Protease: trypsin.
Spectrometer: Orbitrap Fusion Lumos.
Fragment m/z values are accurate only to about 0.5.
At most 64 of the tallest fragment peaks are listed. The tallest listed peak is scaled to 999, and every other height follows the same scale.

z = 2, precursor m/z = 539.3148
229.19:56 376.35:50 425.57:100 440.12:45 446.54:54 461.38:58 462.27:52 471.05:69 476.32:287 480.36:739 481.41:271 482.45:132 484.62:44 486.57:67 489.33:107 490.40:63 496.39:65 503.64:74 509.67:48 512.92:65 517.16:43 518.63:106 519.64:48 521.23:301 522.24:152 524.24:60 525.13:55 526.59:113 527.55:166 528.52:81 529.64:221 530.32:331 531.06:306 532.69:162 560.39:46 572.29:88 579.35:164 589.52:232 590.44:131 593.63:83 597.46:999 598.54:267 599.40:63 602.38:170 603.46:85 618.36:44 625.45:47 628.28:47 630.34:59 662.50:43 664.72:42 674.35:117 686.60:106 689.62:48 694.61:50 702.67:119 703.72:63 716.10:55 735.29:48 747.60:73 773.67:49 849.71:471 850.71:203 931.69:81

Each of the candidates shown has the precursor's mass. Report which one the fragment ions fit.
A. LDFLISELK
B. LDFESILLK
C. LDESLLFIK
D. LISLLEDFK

A, LDFLISELK.

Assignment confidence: high, 99%
Assignments: 229.19 -> b2 | 376.35 -> b3 | 425.57 -> y7²⁺ | 461.38 -> a4 | 476.32 -> y4 | 489.33 -> b4 | 530.32 -> precursor-H2O²⁺ | 589.52 -> y5 | 602.38 -> b5 | 603.46 -> b5 iso1 | 689.62 -> b6 | 702.67 -> y6 | 703.72 -> y6 iso1 | 849.71 -> y7 | 850.71 -> y7 iso1 | 931.69 -> b8